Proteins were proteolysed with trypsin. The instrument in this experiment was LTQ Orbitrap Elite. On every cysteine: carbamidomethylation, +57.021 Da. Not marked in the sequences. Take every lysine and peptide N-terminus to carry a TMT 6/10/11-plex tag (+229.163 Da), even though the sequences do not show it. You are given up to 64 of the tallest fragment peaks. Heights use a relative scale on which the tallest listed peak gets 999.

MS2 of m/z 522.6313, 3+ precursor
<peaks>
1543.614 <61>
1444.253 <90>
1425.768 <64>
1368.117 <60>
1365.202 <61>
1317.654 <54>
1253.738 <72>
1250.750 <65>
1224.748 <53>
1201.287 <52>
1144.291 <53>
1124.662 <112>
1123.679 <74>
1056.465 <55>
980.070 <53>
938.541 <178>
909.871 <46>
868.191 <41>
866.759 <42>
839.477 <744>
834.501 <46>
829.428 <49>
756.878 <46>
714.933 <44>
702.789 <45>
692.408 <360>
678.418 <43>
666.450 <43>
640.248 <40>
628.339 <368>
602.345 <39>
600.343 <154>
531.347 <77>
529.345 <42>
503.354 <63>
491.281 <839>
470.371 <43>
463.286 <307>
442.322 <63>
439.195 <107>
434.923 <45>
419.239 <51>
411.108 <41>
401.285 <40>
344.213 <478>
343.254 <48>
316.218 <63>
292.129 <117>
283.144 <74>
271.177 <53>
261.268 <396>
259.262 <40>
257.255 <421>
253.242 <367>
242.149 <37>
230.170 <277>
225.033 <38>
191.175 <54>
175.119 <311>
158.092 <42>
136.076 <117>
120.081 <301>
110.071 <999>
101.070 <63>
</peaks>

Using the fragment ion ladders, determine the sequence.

With m/z 522.6313 and charge 3+, the precursor has a neutral mass of 1564.872 Da.

Here is the y series, read from the C-terminus and starting from water plus a proton (19.018):
y1 175.119: +156.101 = R
y3 401.285: +226.166 = maybe L/I + L/I
y4 529.345: +128.060 = Q
y5 692.408: +163.063 = Y
y6 839.477: +147.069 = F
y7 938.541: +99.064 = V
What remains between the final y ion and the whole peptide (MH+)? 627.34 = a stretch that the mass alone does not identify

b ions in order from the N-terminus, measured from a proton (1.007):
b1 344.213: +343.206 = N with the terminal +229.16
b2 491.281: +147.068 = F
b3 628.339: +137.058 = H

These steps get as far as NFHVFYQ[gap 226.166]R, leaving the gaps open.

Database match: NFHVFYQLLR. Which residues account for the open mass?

- LL: calculated 226.168, observed 226.166
Whole peptide: calculated 1564.872 Da, measured 1564.872.

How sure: firm
What each peak is: 110.07 imm. H; 491.28 b2; 839.48 y6; 344.21 b1; 628.34 b3; 692.41 y5; 175.12 y1; 463.29 a2; 120.08 imm. F; 230.17 intact tag; 938.54 y7; 600.34 a3; 292.13 internal YQ; 136.08 imm. Y; 439.20 internal FYQ; 316.22 a1; 101.07 imm. Q; 271.18 y2-NH3; 158.09 y1-NH3; 529.35 y4; 401.29 y3; 242.15 internal QL